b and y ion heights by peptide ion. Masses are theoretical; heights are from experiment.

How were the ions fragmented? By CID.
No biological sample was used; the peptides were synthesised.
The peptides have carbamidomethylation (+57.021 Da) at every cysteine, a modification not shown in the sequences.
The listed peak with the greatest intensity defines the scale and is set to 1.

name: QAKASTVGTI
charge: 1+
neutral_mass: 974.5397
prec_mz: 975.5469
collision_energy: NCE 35
mzs: [399.24, 486.27, 587.31, 648.36, 686.38, 743.40, 776.45, 844.45, 847.49]
intensities: [0.090, 0.080, 0.040, 0.020, 0.700, 0.220, 0.480, 1.000, 0.060]
assignment: ["b4", "b5", "b6", "y7", "b7", "b8", "y8", "b9", "y9"]

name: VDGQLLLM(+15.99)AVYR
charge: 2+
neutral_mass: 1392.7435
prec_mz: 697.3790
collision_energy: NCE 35
mzs: [215.10, 272.12, 338.18, 384.71, 400.18, 437.25, 441.25, 497.79, 508.29, 513.27, 561.82, 590.33, 626.35, 647.84, 655.32, 739.43, 768.41, 881.49, 886.47, 957.51, 994.58, 1056.58, 1179.66, 1219.64]
intensities: [0.020, 0.020, 0.410, 0.010, 0.060, 0.160, 0.020, 0.030, 0.300, 0.140, 0.030, 0.140, 0.250, 0.050, 0.570, 0.110, 1.000, 0.840, 0.110, 0.110, 0.390, 0.260, 0.040, 0.100]
assignment: ["b2", "b3", "y2", "y6^2+", "b4", "y3", "y7^2+", "y8^2+", "y4", "b5", "y9^2+", "y10^2+", "b6", "y11^2+", "y5", "b7", "y6", "y7", "b8", "b9", "y8", "b10", "y10", "b11"]

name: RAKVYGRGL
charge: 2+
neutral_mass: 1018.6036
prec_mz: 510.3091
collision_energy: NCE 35
mzs: [189.12, 228.15, 309.69, 338.20, 345.22, 356.24, 396.74, 402.25, 416.25, 432.26, 444.76, 455.31, 565.31, 618.37, 664.38, 675.39, 792.47, 863.51, 888.52]
intensities: [0.020, 0.030, 0.030, 0.020, 0.010, 0.030, 0.090, 0.130, 1.000, 0.050, 0.920, 0.370, 0.150, 0.080, 0.130, 0.080, 0.200, 0.330, 0.020]
assignment: ["y2", "b2", "b5^2+", "b6^2+", "y3", "b3", "y7^2+", "y4", "b7^2+", "y8^2+", "b8^2+", "b4", "y5", "b5", "y6", "b6", "y7", "y8", "b8"]

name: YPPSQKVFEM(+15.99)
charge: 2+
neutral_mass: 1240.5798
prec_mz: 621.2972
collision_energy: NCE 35
mzs: [261.12, 295.10, 358.18, 442.16, 445.21, 491.24, 538.77, 539.77, 541.23, 573.27, 669.33, 701.36, 797.39, 800.43, 884.42, 947.50, 981.47, 1076.54]
intensities: [0.180, 0.020, 0.010, 0.060, 0.020, 0.310, 0.060, 0.940, 0.030, 0.030, 0.040, 0.020, 0.030, 0.050, 0.050, 0.060, 1.000, 0.080]
assignment: ["b2", "y2", "b3", "y3", "b4", "y8^2+", "b9^2+", "y9^2+", "y4", "b5", "y5", "b6", "y6", "b7", "y7", "b8", "y8", "b9"]

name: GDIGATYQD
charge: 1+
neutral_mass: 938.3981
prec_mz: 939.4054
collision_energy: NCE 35
mzs: [343.16, 414.20, 425.17, 515.25, 526.21, 597.25, 654.27, 678.31, 767.36, 806.37]
intensities: [0.020, 0.040, 0.080, 0.260, 0.140, 0.090, 0.190, 0.860, 0.280, 1.000]
assignment: ["b4", "b5", "y3", "b6", "y4", "y5", "y6", "b7", "y7", "b8"]

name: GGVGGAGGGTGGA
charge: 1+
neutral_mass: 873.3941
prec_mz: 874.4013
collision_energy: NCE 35
mzs: [305.15, 362.17, 399.20, 419.19, 456.22, 476.21, 513.24, 547.25, 570.26, 604.27, 661.29, 671.31, 728.33, 760.36, 785.35, 817.38]
intensities: [0.031, 0.031, 0.031, 0.078, 0.078, 0.797, 0.172, 0.172, 0.109, 0.453, 1.000, 0.328, 0.266, 0.312, 0.281, 0.188]
assignment: ["y4", "y5", "b6", "y6", "b7", "y7", "b8", "y8", "b9", "y9", "y10", "b10", "b11", "y11", "b12", "y12"]